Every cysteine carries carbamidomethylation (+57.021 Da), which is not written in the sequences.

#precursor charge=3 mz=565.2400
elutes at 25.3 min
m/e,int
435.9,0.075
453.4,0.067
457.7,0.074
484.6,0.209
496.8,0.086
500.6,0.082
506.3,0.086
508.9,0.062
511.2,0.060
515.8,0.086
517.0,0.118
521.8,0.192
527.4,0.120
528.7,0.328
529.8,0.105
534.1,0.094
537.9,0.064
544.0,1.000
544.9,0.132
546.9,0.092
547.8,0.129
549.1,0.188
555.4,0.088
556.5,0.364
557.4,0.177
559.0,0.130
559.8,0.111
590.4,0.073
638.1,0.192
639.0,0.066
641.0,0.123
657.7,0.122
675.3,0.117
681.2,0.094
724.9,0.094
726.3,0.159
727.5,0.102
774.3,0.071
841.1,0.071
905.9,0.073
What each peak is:
m/z 641.0: y5
m/z 841.1: y7 +AE
m/z 528.7: y9^2 +SK
m/z 657.7: y11^2 +EE
m/z 726.3: y12^2 +H
m/z 508.9: b4
m/z 638.1: b5 +E
m/z 724.9: b6 +S
m/z 774.3: b13^2
m/z 527.4: b9^2 or y13^3
m/z 559.0: precursor-H2O^3
m/z 639.0: b5 M+1
Likeliest peptide: [Acetyl]-AEHEESKAESMM[Oxidation]EK
Match probability: 55%
Other possibilities: [Acetyl]-AEHEESKAESM[Oxidation]MEK - 45%
Too few site-determining ions to place the modification firmly.
Precursor neutral mass: 1692.698 Da

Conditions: Proteins were proteolysed with trypsin. The fragments were produced by CID. Fragment masses are of low resolution, good to about 0.5 m/z.